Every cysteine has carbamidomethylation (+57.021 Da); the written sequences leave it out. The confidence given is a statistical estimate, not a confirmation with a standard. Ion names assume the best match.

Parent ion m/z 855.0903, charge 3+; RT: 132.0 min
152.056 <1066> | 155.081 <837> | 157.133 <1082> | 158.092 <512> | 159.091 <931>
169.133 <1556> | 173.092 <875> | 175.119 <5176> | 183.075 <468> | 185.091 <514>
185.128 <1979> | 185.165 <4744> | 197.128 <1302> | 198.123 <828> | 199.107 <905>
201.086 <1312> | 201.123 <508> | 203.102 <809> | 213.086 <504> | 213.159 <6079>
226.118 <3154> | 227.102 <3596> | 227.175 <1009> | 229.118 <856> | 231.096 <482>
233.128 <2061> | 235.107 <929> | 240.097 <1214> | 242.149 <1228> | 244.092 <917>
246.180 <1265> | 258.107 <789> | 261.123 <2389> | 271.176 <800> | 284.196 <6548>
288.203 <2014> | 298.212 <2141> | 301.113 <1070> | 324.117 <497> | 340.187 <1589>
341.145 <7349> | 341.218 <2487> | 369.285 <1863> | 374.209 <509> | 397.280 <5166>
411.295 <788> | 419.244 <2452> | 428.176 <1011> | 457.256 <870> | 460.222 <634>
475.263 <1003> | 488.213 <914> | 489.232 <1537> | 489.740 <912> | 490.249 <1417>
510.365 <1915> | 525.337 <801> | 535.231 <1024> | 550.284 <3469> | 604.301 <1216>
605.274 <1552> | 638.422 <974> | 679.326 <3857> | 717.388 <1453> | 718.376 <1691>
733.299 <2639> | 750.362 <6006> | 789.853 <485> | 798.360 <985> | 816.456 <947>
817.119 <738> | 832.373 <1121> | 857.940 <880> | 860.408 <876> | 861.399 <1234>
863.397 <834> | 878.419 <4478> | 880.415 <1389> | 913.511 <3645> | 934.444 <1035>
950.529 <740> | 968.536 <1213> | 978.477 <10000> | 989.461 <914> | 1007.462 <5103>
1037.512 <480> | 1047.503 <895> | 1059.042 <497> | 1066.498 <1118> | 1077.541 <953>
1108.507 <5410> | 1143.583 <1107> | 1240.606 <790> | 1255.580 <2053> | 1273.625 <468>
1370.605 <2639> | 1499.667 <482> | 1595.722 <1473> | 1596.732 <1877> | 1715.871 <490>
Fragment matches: 175.119 y1 +R; 288.203 y2 +I; 419.244 y3 +M; 550.284 y4 +M; 679.326 y5 +E; 750.362 y6 +A; 878.419 y7 +Q; 1007.462 y8 +E; 1108.507 y9 +T; 1255.580 y10 +F; 1370.605 y11 +D; 1595.722 y13 +PQ; 798.360 y13++; 213.159 b2 +VI; 284.196 b3 +A; 397.280 b4 +L; 510.365 b5 +L; 638.422 b6 +Q; 968.536 b10; 158.092 y1-NH3; 271.176 y2-NH3; 860.408 y7-H2O; 861.399 y7-NH3; 989.461 y8-H2O; 789.853 y13-NH3++; 950.529 b10-H2O; 185.165 a2; 369.285 a4; 157.133 IA-CO internal; 173.092 AE-CO internal; 183.075 AE-H2O internal; 185.091 SP internal; 185.128 IA internal; 198.123 PQ-CO internal; 201.086 AE internal; 203.102 TE-CO internal; 213.086 TE-H2O internal; 226.118 PQ internal; 227.175 LL internal; 231.096 TE internal; 240.097 EQ-H2O internal; 242.149 LQ internal; 244.092 QD internal; 258.107 EQ internal; 298.212 IAL internal; 301.113 QGD internal; 341.145 PQD internal; 411.295 IALL internal; 428.176 SPQD internal; 488.213 PQDF internal; 1596.732 y13 isotope
ID: VIALLQGDASPQDFTEQAEMMIR
Estimated probability: 99%
Modifications: none; Elemental formula: C110H179N29O37S2; Precursor mass error: +1.3 ppm; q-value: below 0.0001
Apparently also in the isolation window: LVQMFADNFEQYVPYIDEDVK (3+, m/z 855.07): 246.180 y2; 341.218 b3; 490.249 y4; 605.274 y5; 978.477 y8; 1066.498 b9; 1077.541 y9; 1240.606 y10

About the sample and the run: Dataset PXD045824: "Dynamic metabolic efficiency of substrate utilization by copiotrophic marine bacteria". Organisms in this study: Alteromonas macleodii and Ruegeria pomeroyi DSS-3. Recorded for this sample: strain: DSS-3; material: cells; medium: glucose + acetate. The peptides come from proteins digested with trypsin. Acquired on Orbitrap Fusion.